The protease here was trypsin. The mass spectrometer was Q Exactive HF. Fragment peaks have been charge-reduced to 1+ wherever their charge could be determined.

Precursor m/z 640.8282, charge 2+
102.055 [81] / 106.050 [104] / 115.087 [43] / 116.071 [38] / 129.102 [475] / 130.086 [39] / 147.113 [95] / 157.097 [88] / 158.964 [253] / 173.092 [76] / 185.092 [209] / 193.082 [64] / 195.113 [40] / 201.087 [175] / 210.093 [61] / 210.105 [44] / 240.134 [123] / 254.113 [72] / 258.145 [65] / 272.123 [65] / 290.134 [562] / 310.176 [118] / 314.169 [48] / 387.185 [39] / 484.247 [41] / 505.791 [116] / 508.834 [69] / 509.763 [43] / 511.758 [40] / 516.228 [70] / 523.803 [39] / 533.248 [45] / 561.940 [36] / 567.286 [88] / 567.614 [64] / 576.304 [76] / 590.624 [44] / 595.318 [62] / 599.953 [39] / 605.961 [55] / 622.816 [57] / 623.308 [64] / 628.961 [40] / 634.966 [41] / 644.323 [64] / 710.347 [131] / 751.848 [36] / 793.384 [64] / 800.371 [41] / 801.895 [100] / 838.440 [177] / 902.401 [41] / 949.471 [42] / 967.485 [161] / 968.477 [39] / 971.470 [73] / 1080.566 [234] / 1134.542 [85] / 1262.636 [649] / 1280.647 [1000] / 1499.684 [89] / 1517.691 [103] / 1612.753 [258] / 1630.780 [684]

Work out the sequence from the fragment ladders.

The precursor at m/z 640.8282 with charge 2+ has a neutral mass of 1279.642 Da.

y ladder as read from the C-terminus, with water plus a proton (19.018) as the base:
y1 147.113: +128.095 = K
y2 310.176: +163.063 = Y
y4 595.318: +285.142 = possibly E + R, or V + W
y5 710.347: +115.029 = D
y6 838.440: +128.093 = K
y7 967.485: +129.045 = E
y8 1080.566: +113.081 = L/I
Subtracting the last y ion from MH+: 200.08 = possibly A + E

b ions in order from the N-terminus, measured from a proton (1.007):
b2 201.087: +200.080 = possibly A + E, or C + P
b3 314.169: +113.082 = L/I
b? 971.470: +657.301 = a gap of unknown composition
b? 1134.542: +163.072 = Y
MH+ minus water minus the last b ion: 128.10 = K

Together the steps give (200.080 Da)LEKD(285.142 Da)YK, with each open stretch written as its mass. Mass does not tell L from I, so L stands for either.

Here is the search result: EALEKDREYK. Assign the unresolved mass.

200.080 Da is EA, whose residues add up to 200.080.
285.142 Da is RE, whose residues add up to 285.144.
Peptide mass: 1279.641 Da (calculated).

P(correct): 99%
Annotation:
y(1)	147.113
y(2)	310.176
y(4)	595.318
y(5)	710.347
y(6)	838.440
y(7)	967.485
y(7)++	484.247
y(8)	1080.566
y(9)++	576.304
b(2)	201.087
b(3)	314.169
b(8)	971.470
b(9)	1134.542
y(1)-H2O	129.102
y(1)-NH3	130.086
y(7)-H2O	949.471
a(1)	102.055
a(2)	173.092
parent	1280.647